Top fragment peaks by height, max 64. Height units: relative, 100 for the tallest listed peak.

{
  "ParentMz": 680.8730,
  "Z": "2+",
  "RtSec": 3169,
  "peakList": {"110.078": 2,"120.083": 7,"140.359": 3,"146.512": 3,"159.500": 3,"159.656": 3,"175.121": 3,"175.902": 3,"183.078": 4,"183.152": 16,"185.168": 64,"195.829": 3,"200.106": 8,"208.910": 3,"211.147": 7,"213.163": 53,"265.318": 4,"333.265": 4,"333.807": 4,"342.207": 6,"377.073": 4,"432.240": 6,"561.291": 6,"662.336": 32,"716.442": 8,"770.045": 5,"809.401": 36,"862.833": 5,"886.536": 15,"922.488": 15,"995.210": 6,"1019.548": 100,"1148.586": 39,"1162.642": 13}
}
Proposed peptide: LVEPLFTEWAR - 99%
Elemental formula: C65H97N15O17 | Calculated mass: 1359.7187 Da | Precursor mass error: +9.4 ppm | Bonds covered: 7 of 10 | Source protein: High affinity 3',5'-cyclic-AMP phosphodiesterase 7A (PDE7A, Q13946) | Protein positions: 420-430 | Protein's organism: Homo sapiens | Order taken from the database: L1-V2, T7-E8, W9-A10
Peaks accounted for: y8+ 1019.55; a2+ 185.17; b2+ 213.16; y9+ 1148.59; y6+ 809.40; y5+ 662.34; internal-PL-CO 183.15; y7+ 922.49; imm(F) 120.08; internal-PL 211.15; b3+ 342.21; y3+ 432.24; y1+ 175.12

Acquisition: Sample organism: Homo sapiens. MS2 fragmentation method: HCD.